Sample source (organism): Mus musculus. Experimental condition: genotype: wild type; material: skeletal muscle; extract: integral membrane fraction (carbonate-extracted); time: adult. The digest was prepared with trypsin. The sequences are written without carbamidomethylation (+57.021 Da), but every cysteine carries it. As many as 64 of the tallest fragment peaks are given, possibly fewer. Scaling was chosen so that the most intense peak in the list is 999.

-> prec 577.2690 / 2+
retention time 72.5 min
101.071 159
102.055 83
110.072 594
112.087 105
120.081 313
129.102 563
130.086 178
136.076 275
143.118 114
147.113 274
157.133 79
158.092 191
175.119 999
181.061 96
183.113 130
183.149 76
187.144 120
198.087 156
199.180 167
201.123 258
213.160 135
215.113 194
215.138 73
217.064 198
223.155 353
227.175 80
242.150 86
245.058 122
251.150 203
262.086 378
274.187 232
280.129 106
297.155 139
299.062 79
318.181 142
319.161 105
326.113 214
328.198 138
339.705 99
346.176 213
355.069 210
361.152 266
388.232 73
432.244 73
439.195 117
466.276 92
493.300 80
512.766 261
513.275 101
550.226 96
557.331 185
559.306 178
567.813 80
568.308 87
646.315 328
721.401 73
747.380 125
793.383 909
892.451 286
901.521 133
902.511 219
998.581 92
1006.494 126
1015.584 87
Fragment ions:
175.119: y1
274.187: y2
646.315: y5
793.383: y6
892.451: y7
1006.494: y8
262.086: b2
361.152: b3
158.092: y1-NH3
198.087: b2-CH4SO
245.058: b2-NH3
297.155: b3-CH4SO
102.055: imm. E
112.087: imm. R-NH3
120.081: imm. F
Interpretation: M[Oxidation]NVFNT[Formyl]EVR
Certainty: 0.85
Chemical formula: C48H76N14O17S; Precursor mass error: +0.1 ppm; Share of listed intensity explained: 37%; Backbone bonds with an ion: 6 of 8; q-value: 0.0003; Source protein: Sarcoplasmic/endoplasmic reticulum calcium ATPase 1 (Atp2a1, Q8R429); Organism: Mus musculus; Neutral mass: 1152.523 Da; Order not shown by the fragments: N5-E7